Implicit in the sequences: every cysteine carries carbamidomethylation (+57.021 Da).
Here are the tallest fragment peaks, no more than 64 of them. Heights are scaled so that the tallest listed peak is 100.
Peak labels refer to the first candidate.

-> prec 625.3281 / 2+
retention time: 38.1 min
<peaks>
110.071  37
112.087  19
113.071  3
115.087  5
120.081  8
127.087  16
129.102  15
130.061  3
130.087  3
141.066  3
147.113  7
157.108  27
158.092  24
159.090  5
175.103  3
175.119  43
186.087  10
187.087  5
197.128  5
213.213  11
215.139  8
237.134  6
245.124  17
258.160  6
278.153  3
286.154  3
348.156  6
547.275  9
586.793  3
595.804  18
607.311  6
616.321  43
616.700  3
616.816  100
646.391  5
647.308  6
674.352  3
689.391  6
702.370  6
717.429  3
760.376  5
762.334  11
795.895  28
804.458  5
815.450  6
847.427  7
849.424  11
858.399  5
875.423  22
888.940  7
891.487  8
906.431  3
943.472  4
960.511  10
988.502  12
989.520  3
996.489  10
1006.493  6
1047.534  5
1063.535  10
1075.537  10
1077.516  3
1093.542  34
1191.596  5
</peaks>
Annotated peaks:
  175.119 y1 +R
  689.391 y7
  849.424 y8 +C
  996.489 y9 +F
  1093.542 y10 +P
  547.275 y10²⁺
  762.334 b7
  875.423 b8 +L
  988.502 b9 +I
  1075.537 b10 +S
  157.108 y1-H2O
  158.092 y1-NH3
  245.124 y2-NH3
  237.134 b2-NH3
  858.399 b8-NH3
  847.427 a8
  960.511 a9
  1047.534 a10
  616.321 precursor-H2O²⁺
  616.816 precursor-NH3²⁺
  112.087 R-NH3 immonium
  120.081 F immonium
Possible sequences:
#1 RPFCGGSLISR (very high)
Molecular formula: C53H88N18O15S | Monoisotopic mass: 1248.6397 Da | Error: +1.5 ppm | Explained intensity: 59% | Bond coverage: 8 of 10 | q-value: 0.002 | Protein: Uncharacterized protein (DPMN_121836, A0A9D4GNJ1) | Position in protein: 205-215 | Organism: Dreissena polymorpha | Precursor neutral mass: 1248.642 Da | Specificity: one end was not made by the enzyme

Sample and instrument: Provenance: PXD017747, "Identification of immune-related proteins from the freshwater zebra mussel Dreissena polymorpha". The sample comes from Dreissena polymorpha. Proteins were digested with trypsin. Recorded on Q Exactive HF.